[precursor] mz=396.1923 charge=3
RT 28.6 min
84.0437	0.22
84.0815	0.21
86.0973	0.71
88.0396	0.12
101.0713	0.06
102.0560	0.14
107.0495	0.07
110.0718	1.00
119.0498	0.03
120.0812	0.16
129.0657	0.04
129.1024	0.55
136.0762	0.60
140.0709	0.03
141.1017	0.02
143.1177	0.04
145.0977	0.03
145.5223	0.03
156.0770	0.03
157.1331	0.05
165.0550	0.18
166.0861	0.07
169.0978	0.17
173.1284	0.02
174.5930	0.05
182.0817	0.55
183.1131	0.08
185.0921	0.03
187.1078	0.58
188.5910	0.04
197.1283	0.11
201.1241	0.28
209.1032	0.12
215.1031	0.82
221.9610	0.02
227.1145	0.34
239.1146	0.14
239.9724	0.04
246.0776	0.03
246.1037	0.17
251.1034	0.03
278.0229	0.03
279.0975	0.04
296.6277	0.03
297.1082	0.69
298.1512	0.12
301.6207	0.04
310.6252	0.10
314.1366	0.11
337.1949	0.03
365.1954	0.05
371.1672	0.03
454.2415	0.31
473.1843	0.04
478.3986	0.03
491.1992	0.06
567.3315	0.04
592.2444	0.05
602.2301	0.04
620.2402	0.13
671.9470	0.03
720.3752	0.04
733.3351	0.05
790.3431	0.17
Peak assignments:
227.1145: y2
298.1512: y3
454.2415: y5
567.3315: y6
239.1146: b2
188.5910: b3^2
491.1992: b4
246.1037: b4^2
620.2402: b5
310.6252: b5^2
733.3351: b6
790.3431: b7
209.1032: y2-18
473.1843: b4-18
602.2301: b5-18
301.6207: b5-18^2
592.2444: a5
365.1954: GVAH internal
84.0437: immonium E-18
86.0973: immonium L/I
88.0396: immonium D
102.0560: immonium E
110.0718: immonium H
Rank 1: HTHDELGVAHA
Estimated probability: 99%
Mods: none | Molecular formula: C50H75N17O17 | Error: +2.0 ppm | Bonds covered: 8 of 10 | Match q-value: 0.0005 | Organism: Homo sapiens | Measured neutral mass: 1185.555 Da

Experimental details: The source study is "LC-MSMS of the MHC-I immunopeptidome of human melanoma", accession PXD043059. Taxonomy: Homo sapiens. Sample details: extract: MHC class I immunoprecipitated peptides. No protease digestion was performed before the peptides were measured. The peptides were measured on orbitrap.